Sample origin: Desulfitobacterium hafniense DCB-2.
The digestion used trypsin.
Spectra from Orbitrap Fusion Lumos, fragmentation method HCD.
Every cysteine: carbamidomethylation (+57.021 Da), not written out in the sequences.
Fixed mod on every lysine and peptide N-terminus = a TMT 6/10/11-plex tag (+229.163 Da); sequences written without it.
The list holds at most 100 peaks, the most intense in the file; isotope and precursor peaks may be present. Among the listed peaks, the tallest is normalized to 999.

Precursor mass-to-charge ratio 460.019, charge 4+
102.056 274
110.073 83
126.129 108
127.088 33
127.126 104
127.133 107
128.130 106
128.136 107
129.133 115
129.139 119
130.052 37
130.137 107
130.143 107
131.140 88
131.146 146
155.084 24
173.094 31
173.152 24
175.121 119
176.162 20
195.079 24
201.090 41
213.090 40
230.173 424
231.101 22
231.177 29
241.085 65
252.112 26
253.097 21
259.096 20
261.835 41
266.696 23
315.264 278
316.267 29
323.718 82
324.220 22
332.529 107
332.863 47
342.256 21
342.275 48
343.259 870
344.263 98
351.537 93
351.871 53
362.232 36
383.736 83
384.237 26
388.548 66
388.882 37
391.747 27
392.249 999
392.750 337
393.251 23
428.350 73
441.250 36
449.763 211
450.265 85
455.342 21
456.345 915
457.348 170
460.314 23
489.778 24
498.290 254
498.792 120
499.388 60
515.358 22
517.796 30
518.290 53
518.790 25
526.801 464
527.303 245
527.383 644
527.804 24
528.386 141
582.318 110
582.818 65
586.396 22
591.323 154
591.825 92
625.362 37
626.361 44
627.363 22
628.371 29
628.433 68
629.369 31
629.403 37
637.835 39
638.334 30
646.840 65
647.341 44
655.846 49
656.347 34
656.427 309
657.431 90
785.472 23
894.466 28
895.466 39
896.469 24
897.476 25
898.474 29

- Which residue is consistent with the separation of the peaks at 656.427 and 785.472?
  That is a gap of 129.045, so it matches glutamate (E) (residue mass 129.043).

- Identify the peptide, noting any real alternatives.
  ILAEEGPDHNKR
Estimated confidence: confident, 99%

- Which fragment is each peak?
  175.12	y1
266.70	y2^2+
323.72	y3^2+
392.25	y4^2+
261.84	y4^3+
449.76	y5^2+
498.29	y6^2+
332.53	y6^3+
526.80	y7^2+
351.54	y7^3+
591.32	y8^2+
655.85	y9^2+
343.26	b1
456.35	b2
527.38	b3
656.43	b4
785.47	b5
515.36	y2-17
629.40	y3-17
383.74	y4-17^2+
441.25	y5-17^2+
489.78	y6-17^2+
517.80	y7-18^2+
518.29	y7-17^2+
582.32	y8-18^2+
646.84	y9-18^2+
315.26	a1
428.35	a2
499.39	a3
628.43	a4
127.09	internal GP-28
155.08	internal GP
173.09	internal AE-28
201.09	internal AE
213.09	internal PD
231.10	internal EE-28
241.09	internal EE-18
252.11	internal HN
253.10	internal DH
259.10	internal EE
102.06	immonium E
110.07	immonium H
230.17	tag ion
126.13	tag reporter
127.13	tag reporter
127.13	tag reporter
128.13	tag reporter
128.14	tag reporter
129.13	tag reporter
129.14	tag reporter
130.14	tag reporter
130.14	tag reporter
131.14	tag reporter
131.15	tag reporter
231.18	tag ion isotope
316.27	a1 isotope
324.22	y3^2+ isotope
332.86	y6^3+ isotope
344.26	b1 isotope
351.87	y7^3+ isotope
384.24	y4-17^2+ isotope
392.75	y4^2+ isotope
393.25	y4^2+ 2nd isotope
450.27	y5^2+ isotope
457.35	b2 isotope
498.79	y6^2+ isotope
518.79	y7-17^2+ isotope
527.30	y7^2+ isotope
527.80	y7^2+ 2nd isotope
528.39	b3 isotope
582.82	y8-18^2+ isotope
591.83	y8^2+ isotope
647.34	y9-18^2+ isotope
656.35	y9^2+ isotope
657.43	b4 isotope

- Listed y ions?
  y1, y2, y3, y4, y5, y6, y7, y8 and y9.

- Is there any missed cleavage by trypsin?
  The missed-cleavage count is 1, with no cut after K11.